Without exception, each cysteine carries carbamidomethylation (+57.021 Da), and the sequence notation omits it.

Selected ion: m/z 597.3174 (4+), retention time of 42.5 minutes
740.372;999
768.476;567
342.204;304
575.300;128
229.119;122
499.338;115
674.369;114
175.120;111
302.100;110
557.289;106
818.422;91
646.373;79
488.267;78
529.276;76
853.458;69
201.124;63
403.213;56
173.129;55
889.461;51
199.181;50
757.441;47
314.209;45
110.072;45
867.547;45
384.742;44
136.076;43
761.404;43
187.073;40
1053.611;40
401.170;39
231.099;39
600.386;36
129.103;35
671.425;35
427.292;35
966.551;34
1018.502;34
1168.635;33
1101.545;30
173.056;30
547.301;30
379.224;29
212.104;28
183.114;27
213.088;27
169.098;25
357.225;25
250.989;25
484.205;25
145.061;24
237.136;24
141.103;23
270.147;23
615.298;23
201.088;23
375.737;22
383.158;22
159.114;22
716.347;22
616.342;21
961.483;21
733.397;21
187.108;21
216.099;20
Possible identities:
- RSLMSVSGAETVN[Deamidated]GEVPATPVKR 99%
Molecular formula: C100H172N30O35S
Mass error: +3.5 ppm
Explained intensity: 44%
Backbone bonds with an ion: 16 of 22
Organism: Homo sapiens
Observed mass: 2385.240 Da
Order taken from the database: R1-L3, T11-V12, G14-E15, P20-K22
Peaks accounted for: 768.476 -> y7 | 575.300 -> b5 | 499.338 -> y4 | 674.369 -> b6 | 175.120 -> y1 | 302.100 -> int. N[Deamidated]GE | 557.289 -> b5-H2O | 818.422 -> b8 | 646.373 -> a6 | 488.267 -> b4 | 889.461 -> b9 | 867.547 -> y8 | 384.742 -> y7^2+ | 761.404 -> b7 | 1053.611 -> y10 | 401.170 -> int. VN[Deamidated]GE | 600.386 -> y5 | 671.425 -> y6 | 1018.502 -> b10 | 1168.635 -> y11 | 1101.545 -> b11-H2O | 547.301 -> a5 | 357.225 -> b3 | 270.147 -> int. PAT | 375.737 -> y7-H2O^2+ | 216.099 -> int. SGA

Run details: Derived from Homo sapiens. The protein sample was treated with trypsin for digestion. Fragmentation by HCD.